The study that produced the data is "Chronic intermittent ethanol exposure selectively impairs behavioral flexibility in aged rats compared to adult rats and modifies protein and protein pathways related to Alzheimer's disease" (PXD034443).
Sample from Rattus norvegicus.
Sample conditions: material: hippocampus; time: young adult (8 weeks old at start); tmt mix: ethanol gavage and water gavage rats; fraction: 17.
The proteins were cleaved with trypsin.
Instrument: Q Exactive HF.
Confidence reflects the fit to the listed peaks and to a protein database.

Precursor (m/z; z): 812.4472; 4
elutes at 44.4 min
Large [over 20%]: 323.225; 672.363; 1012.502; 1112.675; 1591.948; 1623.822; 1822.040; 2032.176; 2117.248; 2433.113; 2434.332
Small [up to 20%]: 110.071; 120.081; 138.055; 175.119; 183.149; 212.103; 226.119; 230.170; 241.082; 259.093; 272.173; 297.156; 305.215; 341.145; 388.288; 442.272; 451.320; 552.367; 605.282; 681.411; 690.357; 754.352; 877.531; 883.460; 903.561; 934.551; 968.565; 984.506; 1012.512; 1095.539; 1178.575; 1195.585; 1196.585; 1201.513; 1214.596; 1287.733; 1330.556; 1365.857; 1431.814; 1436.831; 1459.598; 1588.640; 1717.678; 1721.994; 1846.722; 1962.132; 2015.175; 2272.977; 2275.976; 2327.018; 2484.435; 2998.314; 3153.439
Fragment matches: immonium H = 110.071 | cleaved tag = 305.215 | int. EPN = 341.145 | b1 = 442.272 | y1 = 451.320 | y2 = 552.367 | b3 = 672.363 | y3 = 681.411 | y5 = 877.531 | b5 = 883.460 | y6 = 934.551 | y12 2+ = 968.565 | a6 = 984.506 | b6 = 1012.502 | b7-H2O = 1095.539 | b8-H2O = 1196.585 | b8 = 1214.596 | y10 = 1721.994 | y13-H2O = 2015.175
Best candidate: [TMTpro]-HTEPNETTPLTEPEK[TMTpro]GPVETK[TMTpro]
Certainty: 99%
Molecular formula: C124[13C]21H235N29[15N]6O47
Calculated monoisotopic mass: 3245.7601 Da
Precursor mass error: -0.1 ppm
Backbone bonds with an ion: 12 of 20
Protein match: Neural cell adhesion molecule 1 (Ncam1, P13596)
Position in protein: 806-826
Species: Rattus norvegicus